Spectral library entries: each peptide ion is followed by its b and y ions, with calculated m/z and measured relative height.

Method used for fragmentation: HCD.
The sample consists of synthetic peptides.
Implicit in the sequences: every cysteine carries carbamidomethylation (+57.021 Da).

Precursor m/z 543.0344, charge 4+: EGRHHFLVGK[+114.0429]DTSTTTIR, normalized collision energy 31
175.1190 13 y1
187.0713 1 b2
245.6528 2 y4^2+
288.2030 8 y2
296.1767 3 y5^2+
309.1488 31 b5^2+
343.1725 6 b3
382.6830 69 b6^2+
389.2507 32 y3
425.8950 3 b10^3+
439.2250 50 b7^2+
464.2373 14 b11^3+
480.2314 28 b4
488.7592 23 b8^2+
490.2984 77 y4
497.9199 11 b12^3+
517.2700 12 b9^2+
526.9305 4 b13^3+
563.9688 3 y14^3+
568.7990 9 y9^2+
591.3461 100 y5
597.3097 18 y10^2+
617.2903 30 b5
638.3389 21 b10^2+
646.8439 18 y11^2+
678.3781 98 y6
695.8524 21 b11^2+
703.3859 9 y12^2+
746.3762 7 b12^2+
764.3587 9 b6
776.9201 4 y13^2+
779.4258 28 y7
789.8922 3 b13^2+
877.4427 7 b7
894.4527 25 y8
976.5112 7 b8
1033.5326 3 b9
1193.6121 5 y10

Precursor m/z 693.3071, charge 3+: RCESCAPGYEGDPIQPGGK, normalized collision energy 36
147.1128 4 y1
204.1343 7 y2
261.1557 9 y3
317.1390 1 b2
348.7056 9 y7^2+
358.2085 100 y4
382.6443 1 b6^2+
446.1816 6 b3
459.6815 2 b8^2+
486.2671 8 y5
533.2137 5 b4
599.3511 3 y6
657.8199 4 y13^2+
693.2443 20 b5
696.4039 37 y7
764.2814 59 b6
811.4308 3 y8
868.4523 14 y9
918.3557 29 b8
997.4949 7 y10
1081.4189 7 b9
1210.4615 3 b10
1217.5797 3 y12
1314.6324 2 y13
1382.5100 8 b12

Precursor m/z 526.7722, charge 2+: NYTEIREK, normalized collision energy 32
147.1128 5 y1
278.1135 18 b2
379.1612 4 b3
388.2191 8 y6^2+
432.2565 6 y3
469.7507 16 y7^2+
545.3406 21 y4
674.3832 26 y5
775.4308 100 y6
938.4942 5 y7

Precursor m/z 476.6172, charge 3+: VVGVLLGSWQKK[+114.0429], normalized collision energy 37
199.1441 45 b2
256.1656 62 b3
261.1557 32 y1
352.1979 3 y4^2+
355.2340 9 b4
389.2507 100 y2
395.7140 3 y5^2+
468.3181 6 b5
480.7667 3 y7^2+
517.3093 24 y3
703.3886 22 y4
790.4206 39 y5
847.4421 66 y6
960.5261 25 y7
1073.6102 4 y8
1172.6786 1 y9

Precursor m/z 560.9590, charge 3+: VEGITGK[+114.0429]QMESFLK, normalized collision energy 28
147.1128 16 y1
229.1183 48 b2
260.1969 9 y2
286.1397 13 b3
399.2238 5 b4
407.2653 4 y3
494.2973 14 y4
562.7921 10 y8^2+
591.3028 14 y9^2+
623.3399 18 y5
641.8267 56 y10^2+
698.3687 17 y11^2+
726.8794 100 y12^2+
754.3804 30 y6
791.4007 40 y13^2+
882.4390 27 y7
1124.5769 4 y8
1181.5983 12 y9
1282.6460 10 y10

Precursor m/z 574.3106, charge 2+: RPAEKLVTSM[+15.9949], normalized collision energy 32
166.0532 88 y1
253.0853 100 y2
348.2136 8 b6^2+
354.1329 46 y3
397.7478 17 b7^2+
448.2716 17 b8^2+
453.2014 8 y4
454.2408 17 b4
491.7876 21 b9^2+
566.2854 8 y5
582.3358 25 b5
695.4199 38 b6
794.4883 92 b7
895.5359 38 b8
982.5680 17 b9
991.5129 4 y9

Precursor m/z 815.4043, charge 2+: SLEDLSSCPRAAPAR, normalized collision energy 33
175.1190 34 y1
201.1234 19 b2
330.1660 5 b3
343.2088 12 y3
369.7221 6 y7^2+
414.2459 6 y4
445.1929 12 b4
449.7374 2 y8^2+
485.2831 10 y5
493.2534 3 y9^2+
536.7695 6 y10^2+
558.2770 3 b5
593.3115 100 y11^2+
645.3090 4 b6
650.8250 22 y12^2+
715.3463 5 y13^2+
738.4370 2 y7
771.8883 2 y14^2+
985.4996 2 y9
1072.5316 3 y10
1145.5255 4 b10
1216.5626 2 b11
1287.5997 6 b12
1429.6852 3 y13
1455.6897 8 b14